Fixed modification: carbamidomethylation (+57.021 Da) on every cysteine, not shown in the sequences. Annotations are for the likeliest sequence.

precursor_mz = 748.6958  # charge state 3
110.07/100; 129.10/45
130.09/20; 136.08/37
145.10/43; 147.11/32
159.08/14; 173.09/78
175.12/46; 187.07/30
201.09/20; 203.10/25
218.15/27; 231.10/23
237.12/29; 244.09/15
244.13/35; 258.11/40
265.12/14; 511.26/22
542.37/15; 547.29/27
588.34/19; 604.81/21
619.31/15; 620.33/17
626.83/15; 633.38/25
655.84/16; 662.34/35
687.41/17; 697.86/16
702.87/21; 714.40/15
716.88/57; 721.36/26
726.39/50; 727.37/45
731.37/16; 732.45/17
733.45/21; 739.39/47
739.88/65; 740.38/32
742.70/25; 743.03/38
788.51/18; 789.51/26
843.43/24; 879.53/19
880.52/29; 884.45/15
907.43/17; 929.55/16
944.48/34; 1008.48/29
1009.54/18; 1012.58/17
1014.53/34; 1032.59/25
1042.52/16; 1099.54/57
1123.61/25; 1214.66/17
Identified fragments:
  175.12 y_1 +R
  907.43 y_7
  1008.48 y_8 +T
  231.10 b_2 +TE
  1042.52 b_9
  1099.54 b_10 +G
  714.40 y_6-CH4SO
  843.43 y_7-CH4SO
  944.48 y_8-CH4SO
  203.10 a_2
  727.37 prec-CH4SO(3+)
  742.70 prec-H2O(3+)
  743.03 prec-NH3(3+)
  110.07 imm H
Best match: TEELNREVAGHTEQLQM[+15.9949]SR
P(correct): 90%
Monoisotopic mass: 2243.0601 Da
Matched intensity: 27%
Cleavages seen: 6 of 18
From protein: Keratin, type I cytoskeletal 19 (KRT19, P08727)
Protein's organism: Homo sapiens
Observed mass: 2243.066 Da

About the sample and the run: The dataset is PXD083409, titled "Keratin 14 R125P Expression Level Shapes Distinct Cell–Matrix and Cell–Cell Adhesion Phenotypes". Species: Homo sapiens. The study asks how the expression level of the dominant keratin 14 R125P mutation, which causes epidermolysis bullosa simplex, reshapes the adhesome and matrisome. Integrin adhesion complexes were isolated from isogenic human keratinocyte lines expressing defined ratios of wild-type and mutant K14 and quantified by label-free spectral-count proteomics. The digest was prepared with trypsin. Spectra from Q Exactive HF.